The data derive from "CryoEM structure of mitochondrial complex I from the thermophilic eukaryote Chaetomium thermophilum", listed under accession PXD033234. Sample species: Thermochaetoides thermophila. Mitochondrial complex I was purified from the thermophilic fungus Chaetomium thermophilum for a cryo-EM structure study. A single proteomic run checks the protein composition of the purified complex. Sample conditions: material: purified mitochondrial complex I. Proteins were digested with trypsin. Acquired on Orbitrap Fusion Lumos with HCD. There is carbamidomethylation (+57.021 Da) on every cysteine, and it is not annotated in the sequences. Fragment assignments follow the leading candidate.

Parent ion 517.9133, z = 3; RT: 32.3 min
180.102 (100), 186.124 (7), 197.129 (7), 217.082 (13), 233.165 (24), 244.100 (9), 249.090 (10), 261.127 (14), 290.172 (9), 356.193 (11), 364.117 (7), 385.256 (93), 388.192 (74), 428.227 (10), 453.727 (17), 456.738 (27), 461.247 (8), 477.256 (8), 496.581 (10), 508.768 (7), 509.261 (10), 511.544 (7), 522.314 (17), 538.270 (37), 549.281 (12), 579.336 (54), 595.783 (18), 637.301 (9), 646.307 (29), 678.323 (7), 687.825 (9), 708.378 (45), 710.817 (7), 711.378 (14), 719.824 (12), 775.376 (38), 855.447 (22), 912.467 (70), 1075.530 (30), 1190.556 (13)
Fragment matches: 385.256 [y3]; 522.314 [y4]; 579.336 [y5]; 290.172 [y5^2]; 708.378 [y6]; 855.447 [y7]; 428.227 [y7^2]; 912.467 [y8]; 456.738 [y8^2]; 1075.530 [y9]; 538.270 [y9^2]; 1190.556 [y10]; 595.783 [y10^2]; 646.307 [y11^2]; 719.824 [y12^2]; 261.127 [b2]; 637.301 [y11-H2O^2]; 687.825 [y12-CH4SO^2]; 710.817 [y12-H2O^2]; 197.129 [b2-CH4SO]; 496.581 [precursor-CH4SO^3]; 217.082 [int TD]; 249.090 [int M(+15.99)T]; 364.117 [int M(+15.99)TD]
Top hit: IM(+15.99)TDYGFEGHPLR 99%
Matched intensity: 62%
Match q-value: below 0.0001
Protein match: NADH-ubiquinone oxidoreductase 30.4 kDa subunit-like protein (CTHT_0043400, G0S8U1)
Observed mass: 1550.718 Da
Residues whose order the peaks leave open: P11-R13